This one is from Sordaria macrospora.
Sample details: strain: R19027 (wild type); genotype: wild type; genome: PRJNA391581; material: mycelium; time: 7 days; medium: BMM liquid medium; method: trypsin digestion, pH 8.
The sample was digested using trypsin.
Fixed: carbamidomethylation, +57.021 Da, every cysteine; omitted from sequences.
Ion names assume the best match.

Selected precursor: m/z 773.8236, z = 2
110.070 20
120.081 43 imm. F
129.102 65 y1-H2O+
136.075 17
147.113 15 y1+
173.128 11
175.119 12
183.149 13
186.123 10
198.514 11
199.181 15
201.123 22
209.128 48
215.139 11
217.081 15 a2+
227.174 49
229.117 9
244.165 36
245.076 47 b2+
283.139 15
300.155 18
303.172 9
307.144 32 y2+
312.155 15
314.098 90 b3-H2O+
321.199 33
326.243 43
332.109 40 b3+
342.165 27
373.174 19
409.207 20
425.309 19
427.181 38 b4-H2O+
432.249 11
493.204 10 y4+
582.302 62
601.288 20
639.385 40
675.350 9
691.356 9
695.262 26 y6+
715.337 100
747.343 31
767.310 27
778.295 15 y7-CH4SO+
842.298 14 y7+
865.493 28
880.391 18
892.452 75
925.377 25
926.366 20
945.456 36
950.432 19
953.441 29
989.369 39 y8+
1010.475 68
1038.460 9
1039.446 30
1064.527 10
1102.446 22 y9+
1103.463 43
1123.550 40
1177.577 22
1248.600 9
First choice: DESILFM(ox)SDADCK
Est. probability: 99%
Chemical formula: C63H99N15O26S2 | Monoisotopic mass: 1545.6327 Da | Precursor error: -0.0 ppm | Matched intensity: 28% | Bond coverage: 9 of 12 | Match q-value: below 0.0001 | Protein match: Thioredoxin peroxidase (SMACR_02880, A0A8S8ZX63) | Observed mass: 1545.633 Da